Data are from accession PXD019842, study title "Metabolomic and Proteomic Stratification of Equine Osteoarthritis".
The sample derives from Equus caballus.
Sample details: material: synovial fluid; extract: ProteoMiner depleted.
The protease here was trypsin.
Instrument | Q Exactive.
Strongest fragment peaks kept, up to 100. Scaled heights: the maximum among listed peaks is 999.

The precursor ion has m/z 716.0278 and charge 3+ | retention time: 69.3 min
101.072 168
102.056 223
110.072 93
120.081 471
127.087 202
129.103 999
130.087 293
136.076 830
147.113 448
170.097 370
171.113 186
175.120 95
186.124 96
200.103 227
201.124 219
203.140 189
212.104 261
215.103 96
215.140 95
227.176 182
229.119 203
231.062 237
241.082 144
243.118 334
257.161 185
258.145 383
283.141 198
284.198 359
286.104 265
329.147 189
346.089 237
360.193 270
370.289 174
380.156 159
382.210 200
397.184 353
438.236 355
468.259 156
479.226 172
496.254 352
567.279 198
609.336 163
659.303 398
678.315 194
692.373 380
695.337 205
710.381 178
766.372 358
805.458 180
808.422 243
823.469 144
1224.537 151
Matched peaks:
m/z 147.113: y(1) +K
m/z 438.236: y(3) +YQ
m/z 567.279: y(4) +E
m/z 695.337: y(5) +Q
m/z 766.372: y(6) +A
m/z 1224.537: y(10)
m/z 212.104: b(2) +NP
m/z 397.184: b(4) +NA
m/z 496.254: b(5) +V
m/z 609.336: b(6) +L
m/z 710.381: b(7) +T
m/z 823.469: b(8) +L
m/z 129.103: y(1)-H2O
m/z 130.087: y(1)-NH3
m/z 257.161: y(2)-H2O
m/z 258.145: y(2)-NH3
m/z 678.315: y(5)-NH3
m/z 380.156: b(4)-NH3
m/z 479.226: b(5)-NH3
m/z 692.373: b(7)-H2O
m/z 805.458: b(8)-H2O
m/z 468.259: a(5)
m/z 171.113: int. AV
m/z 200.103: int. AQ
m/z 201.124: int. DL-CO
m/z 215.103: int. VD
m/z 215.140: int. LT
m/z 229.119: int. DL
m/z 231.062: int. DD
m/z 283.141: int. PNA
m/z 284.198: int. AVL
m/z 329.147: int. AQE
m/z 346.089: int. DDD
m/z 382.210: int. PNAV
m/z 101.072: Q immonium
m/z 102.056: E immonium
m/z 136.076: Y immonium
Best hit: NPNAVLTLVDDDLAQEYQK
Match probability: 99%
Mods: none
Molecular formula: C93H148N24O34
Precursor error: +1.2 ppm
Cleavages seen: 12 of 18
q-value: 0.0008
Organism: Equus caballus
Measured neutral mass: 2145.062 Da